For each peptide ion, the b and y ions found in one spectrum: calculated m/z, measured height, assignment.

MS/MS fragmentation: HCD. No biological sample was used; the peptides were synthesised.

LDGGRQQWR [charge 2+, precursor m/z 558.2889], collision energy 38
175.12	210	y1
229.12	40	b2
361.20	50	y2
444.23	999	y7++
489.26	40	y3
499.26	30	b5
501.75	30	y8++
617.32	60	y4
627.32	20	b6
755.38	40	b7

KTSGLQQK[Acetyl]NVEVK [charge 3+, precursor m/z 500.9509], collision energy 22
147.11	400	y1
230.15	90	b2
244.15	10	b5++
246.18	280	y2
294.67	60	y5++
308.18	400	b6++
317.18	50	b3
372.21	150	b7++
374.20	140	b4
375.22	280	y3
379.72	180	y6++
443.75	480	y7++
457.26	450	b8++
474.29	240	y4
487.29	899	b5
507.78	350	y8++
514.28	180	b9++
563.81	220	b10++
564.32	120	y9++
588.34	999	y5
592.84	40	y10++
615.35	430	b6
628.34	300	b11++
636.35	70	y11++
677.87	230	b12++
686.88	110	y12++
743.40	190	b7
758.44	679	y6
886.50	559	y7
913.51	50	b8
1027.55	20	b9
1255.66	20	b11

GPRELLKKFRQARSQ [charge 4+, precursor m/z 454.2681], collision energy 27
147.08	53	y1
277.16	35	b5++
311.18	35	b3
340.86	53	y8+++
383.56	175	y9+++
409.26	70	b10+++
421.25	105	y10+++
440.23	158	b4
446.74	368	y7++
458.95	333	y11+++
461.80	53	b8++
510.79	999	y8++
553.31	280	b5
556.67	35	b14+++
574.84	806	y9++
589.31	35	y5
631.38	140	y10++
666.39	315	b6
794.49	53	b7

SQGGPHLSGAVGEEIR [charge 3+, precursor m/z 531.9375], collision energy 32
175.12	220	y1
216.10	280	b2
288.20	200	y2
351.69	40	y6++
417.25	140	y3
446.72	40	b10++
546.29	110	y4
584.31	30	y11++
603.31	829	y5
632.84	110	y12++
661.35	50	y13++
677.34	90	b7
689.86	999	y14++
702.38	150	y6
773.42	30	y7
821.39	60	b9
830.44	210	y8
892.43	260	b10
917.47	460	y9
1030.55	150	y10
1167.61	60	y11

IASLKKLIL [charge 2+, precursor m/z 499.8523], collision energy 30
132.10	200	y1
185.13	679	b2
245.19	190	y2
272.16	140	b3
364.28	60	y6++
377.76	110	b7++
385.24	30	b4
407.79	679	y7++
434.30	350	b8++
443.31	999	y8++
486.36	120	y4
513.34	30	b5
614.46	180	y5
641.43	150	b6
727.54	80	y6
754.52	480	b7
814.58	420	y7
867.60	110	b8
885.61	200	y8

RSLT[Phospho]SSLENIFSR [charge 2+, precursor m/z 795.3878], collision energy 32
175.12	300	y1
244.14	110	b2
262.15	70	y2
357.22	130	b3
409.22	140	y3
522.30	60	y4
538.24	60	b4
636.35	360	y5
765.39	140	y6
825.39	50	b7
878.47	130	y7
954.43	80	b8
965.51	240	y8
1052.54	999	y9
1068.47	90	b9
1181.56	90	b10

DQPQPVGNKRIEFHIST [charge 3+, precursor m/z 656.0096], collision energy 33
120.07	31	y1
207.10	93	y2
244.09	566	b2
320.18	21	y3
341.15	31	b3
457.24	62	y4
604.31	41	y5
651.35	41	y11++
681.86	21	b12++
700.89	21	y12++
749.41	999	y13++
813.44	31	y14++
823.92	31	b14++
861.97	402	y15++
1002.54	10	y8
1301.70	31	y11
1497.82	41	y13

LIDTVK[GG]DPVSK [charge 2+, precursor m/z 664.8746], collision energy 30
147.11	120	y1
227.18	310	b2
234.14	380	y2
342.20	170	b3
430.27	699	y4
443.25	120	b4
443.75	90	y7++
494.28	70	y8++
542.32	40	b5
545.29	260	y5
551.79	170	y9++
608.33	120	y10++
784.46	30	b6
787.43	539	y6
886.50	220	y7
899.48	90	b7
987.55	310	y8
1095.60	30	b9
1102.57	999	y9

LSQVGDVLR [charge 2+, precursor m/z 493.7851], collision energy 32
175.12	200	y1
201.12	120	b2
288.20	80	y2
329.18	80	b3
387.27	290	y3
428.25	30	b4
485.27	30	b5
502.30	80	y4
559.32	999	y5
658.39	759	y6
786.45	370	y7
873.48	440	y8